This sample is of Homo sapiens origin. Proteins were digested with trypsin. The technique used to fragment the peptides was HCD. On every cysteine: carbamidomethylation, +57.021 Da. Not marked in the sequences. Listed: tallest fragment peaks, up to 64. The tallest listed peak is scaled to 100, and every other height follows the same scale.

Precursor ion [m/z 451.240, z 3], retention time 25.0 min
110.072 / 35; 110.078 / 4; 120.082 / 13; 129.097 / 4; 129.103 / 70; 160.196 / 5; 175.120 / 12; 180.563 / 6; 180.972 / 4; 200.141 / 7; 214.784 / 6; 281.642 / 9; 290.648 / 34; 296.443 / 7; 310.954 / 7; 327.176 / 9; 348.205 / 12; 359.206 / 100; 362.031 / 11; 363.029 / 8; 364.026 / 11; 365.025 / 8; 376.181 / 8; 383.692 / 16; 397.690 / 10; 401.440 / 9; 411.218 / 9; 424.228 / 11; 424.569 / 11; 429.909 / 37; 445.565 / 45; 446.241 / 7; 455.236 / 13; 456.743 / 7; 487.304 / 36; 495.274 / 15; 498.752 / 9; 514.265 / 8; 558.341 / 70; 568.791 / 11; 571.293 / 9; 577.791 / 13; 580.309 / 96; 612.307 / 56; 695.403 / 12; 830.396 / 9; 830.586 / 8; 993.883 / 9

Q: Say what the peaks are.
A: 175.120 -> y1 | 359.206 -> y3 | 487.304 -> y4 | 558.341 -> y5 | 695.403 -> y6 | 348.205 -> y6++ | 495.274 -> y8++ | 568.791 -> y9++ | 612.307 -> y10++ | 397.690 -> b6++ | 580.309 -> y10-CH4SO++ | 446.241 -> b4-CH4SO | 429.909 -> parent-CH4SO+++ | 445.565 -> parent-NH3+++ | 200.141 -> internal AK | 110.072 -> Imm-H | 120.082 -> Imm-F

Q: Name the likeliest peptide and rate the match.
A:
* KSM(+15.99)FFHAKPSR (confidence 99%)

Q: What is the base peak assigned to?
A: m/z 359.206 is labelled y3, which refers to the last 3 residues (PSR), charge 1+.